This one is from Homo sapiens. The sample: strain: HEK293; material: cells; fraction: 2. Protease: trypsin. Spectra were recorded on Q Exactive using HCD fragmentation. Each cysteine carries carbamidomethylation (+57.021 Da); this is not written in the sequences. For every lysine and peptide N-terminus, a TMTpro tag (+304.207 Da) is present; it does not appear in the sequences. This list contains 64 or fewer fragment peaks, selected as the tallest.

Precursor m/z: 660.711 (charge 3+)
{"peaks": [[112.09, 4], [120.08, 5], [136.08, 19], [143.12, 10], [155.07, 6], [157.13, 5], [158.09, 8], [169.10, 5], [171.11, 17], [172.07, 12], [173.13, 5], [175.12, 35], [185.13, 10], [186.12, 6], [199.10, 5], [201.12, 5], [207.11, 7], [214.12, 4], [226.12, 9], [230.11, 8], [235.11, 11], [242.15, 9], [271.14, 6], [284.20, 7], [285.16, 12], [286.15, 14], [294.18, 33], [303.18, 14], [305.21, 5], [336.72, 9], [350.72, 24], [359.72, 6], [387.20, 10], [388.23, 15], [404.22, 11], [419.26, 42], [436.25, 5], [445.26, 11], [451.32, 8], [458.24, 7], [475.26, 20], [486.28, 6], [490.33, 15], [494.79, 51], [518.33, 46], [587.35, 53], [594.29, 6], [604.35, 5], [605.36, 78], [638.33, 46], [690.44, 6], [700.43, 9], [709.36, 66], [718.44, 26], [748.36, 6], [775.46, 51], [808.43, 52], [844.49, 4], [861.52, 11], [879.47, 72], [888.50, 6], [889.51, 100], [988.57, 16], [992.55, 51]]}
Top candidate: NVSLGNVLAVAYATQR - 99%
Mods: only the fixed ones
Elemental formula: C81[13C]7H147N23[15N]2O26
Bonds covered: 15 of 15
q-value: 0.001
Precursor neutral mass: 1979.111 Da
Residues whose order the peaks leave open: none
Interpreted peaks: {"112.09": "Imm-R-NH3", "136.08": "Imm-Y", "143.12": "LG-CO internal", "157.13": "LA-CO internal", "158.09": "y1-NH3", "171.11": "LG internal", "172.07": "GN internal", "173.13": "SL-CO internal", "175.12": "y1", "185.13": "LA internal", "186.12": "NV-CO internal", "201.12": "SL internal", "207.11": "AY-CO internal", "214.12": "NV internal", "230.11": "TQ internal", "235.11": "AY internal", "242.15": "AVA internal", "271.14": "GNV internal", "284.20": "VLA internal", "285.16": "LGN internal", "286.15": "y2-NH3", "303.18": "y2", "305.21": "tag ion", "387.20": "y3-NH3", "404.22": "y3", "419.26": "b1", "458.24": "y4-NH3", "475.26": "y4", "490.33": "a2", "518.33": "b2", "587.35": "b3-H2O", "605.36": "b3", "638.33": "y5", "690.44": "a4", "700.43": "b4-H2O", "709.36": "y6", "718.44": "b4", "775.46": "b5", "808.43": "y7", "861.52": "a6", "879.47": "y8", "889.51": "b6", "988.57": "b7", "992.55": "y9"}